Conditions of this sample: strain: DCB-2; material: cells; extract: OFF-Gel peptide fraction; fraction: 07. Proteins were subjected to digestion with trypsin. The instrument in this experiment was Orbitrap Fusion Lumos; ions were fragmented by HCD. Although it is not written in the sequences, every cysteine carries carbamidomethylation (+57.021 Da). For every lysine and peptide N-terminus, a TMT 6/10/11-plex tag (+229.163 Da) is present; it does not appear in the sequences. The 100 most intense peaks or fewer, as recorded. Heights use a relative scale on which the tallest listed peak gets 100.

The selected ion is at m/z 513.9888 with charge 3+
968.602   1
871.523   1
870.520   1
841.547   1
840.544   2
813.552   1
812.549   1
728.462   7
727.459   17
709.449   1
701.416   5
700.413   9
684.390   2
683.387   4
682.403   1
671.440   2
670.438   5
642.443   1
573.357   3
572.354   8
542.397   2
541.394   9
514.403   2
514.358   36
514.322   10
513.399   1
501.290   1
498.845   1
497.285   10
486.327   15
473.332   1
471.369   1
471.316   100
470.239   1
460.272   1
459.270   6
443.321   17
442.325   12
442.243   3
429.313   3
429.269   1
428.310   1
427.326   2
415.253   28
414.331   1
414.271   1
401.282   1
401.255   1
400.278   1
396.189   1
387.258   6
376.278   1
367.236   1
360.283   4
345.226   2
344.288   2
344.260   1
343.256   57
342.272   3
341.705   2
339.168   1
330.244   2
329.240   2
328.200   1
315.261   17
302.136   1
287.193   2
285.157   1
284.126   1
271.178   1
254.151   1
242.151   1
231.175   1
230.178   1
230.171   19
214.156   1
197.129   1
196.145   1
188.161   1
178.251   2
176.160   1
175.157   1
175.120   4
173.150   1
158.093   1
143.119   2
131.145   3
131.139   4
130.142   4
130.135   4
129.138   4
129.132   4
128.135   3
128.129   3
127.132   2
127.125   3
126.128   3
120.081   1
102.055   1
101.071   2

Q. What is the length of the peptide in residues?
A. Its length is 12 residues.

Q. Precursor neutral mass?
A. 1538.945 Da, found by subtracting 1.00728 from the m/z and multiplying the difference by 3.

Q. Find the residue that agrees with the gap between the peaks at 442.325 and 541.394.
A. They sit 99.069 apart, and that matches valine (V) (residue mass 99.068).

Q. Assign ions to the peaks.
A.
immonium Q 101.071
immonium E 102.055
tag reporter 126.128
tag reporter 127.125
tag reporter 127.132
tag reporter 128.129
tag reporter 128.135
tag reporter 129.132
tag reporter 129.138
tag reporter 130.135
tag reporter 130.142
tag reporter 131.139
tag reporter 131.145
y1-NH3+ 158.093
y1+ 175.120
int IQ-CO 214.156
cleaved tag 230.171
cleaved tag iso1 231.175
int IQ 242.151
y2-NH3+ 271.178
int LNG 285.157
a1+ 315.261
y3-NH3+ 328.200
b1+ 343.256
b1+ iso1 344.260
y3+ 345.226
a2+ 414.331
y4-NH3+ 442.243
b2+ 442.325
y4+ 459.270
y4+ iso1 460.272
b3+ 541.394
b3+ iso1 542.397
y5+ 572.354
y5+ iso1 573.357
a4+ 642.443
b4+ 670.438
b4+ iso1 671.440
y6-NH3+ 683.387
y6-NH3+ iso1 684.390
y6+ 700.413
y6+ iso1 701.416
b5-H2O+ 709.449
b5+ 727.459
b5+ iso1 728.462
a6+ 812.549
a6+ iso1 813.552
b6+ 840.544
b6+ iso1 841.547
y8+ 870.520
y8+ iso1 871.523
b7+ 968.602

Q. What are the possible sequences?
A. LVVEGIQLNGLR (confidence 0.99)

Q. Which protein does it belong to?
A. Probable septum site-determining protein MinC (minC, B8FUT2), residues 211 to 222.